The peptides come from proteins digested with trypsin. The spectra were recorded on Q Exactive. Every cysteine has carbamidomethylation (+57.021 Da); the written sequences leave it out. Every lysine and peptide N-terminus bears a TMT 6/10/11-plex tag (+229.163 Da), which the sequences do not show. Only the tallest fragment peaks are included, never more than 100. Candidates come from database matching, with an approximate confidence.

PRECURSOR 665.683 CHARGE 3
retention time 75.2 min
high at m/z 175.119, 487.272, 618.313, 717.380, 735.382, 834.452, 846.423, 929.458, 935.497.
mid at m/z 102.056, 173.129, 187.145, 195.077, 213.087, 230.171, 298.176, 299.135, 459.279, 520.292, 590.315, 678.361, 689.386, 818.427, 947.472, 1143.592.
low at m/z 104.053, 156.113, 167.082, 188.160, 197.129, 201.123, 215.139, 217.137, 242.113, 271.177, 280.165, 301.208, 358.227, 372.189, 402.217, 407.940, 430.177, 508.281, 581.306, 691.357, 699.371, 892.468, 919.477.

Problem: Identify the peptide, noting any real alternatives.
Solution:
1. AGEMVETLTVGGTTMIR - 0.99

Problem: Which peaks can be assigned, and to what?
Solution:
* 102.056 = imm. E
* 104.053 = imm. M
* 173.129 = internal TV-CO
* 175.119 = y1
* 187.145 = internal TL-CO
* 197.129 = internal TL-H2O
* 201.123 = internal TV
* 215.139 = internal TL
* 230.171 = tag ion
* 271.177 = y2-NH3
* 301.208 = b1
* 358.227 = b2
* 402.217 = y3-NH3
* 459.279 = a3
* 487.272 = b3
* 520.292 = y4
* 590.315 = a4
* 618.313 = b4
* 678.361 = y6
* 689.386 = a5
* 699.371 = b5-H2O
* 717.380 = b5
* 735.382 = y7
* 818.427 = a6
* 834.452 = y8
* 846.423 = b6
* 919.477 = a7
* 929.458 = b7-H2O
* 935.497 = y9
* 947.472 = b7
* 1143.592 = b9-H2O

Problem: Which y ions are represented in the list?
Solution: y1, y4, y6, y7, y8 and y9.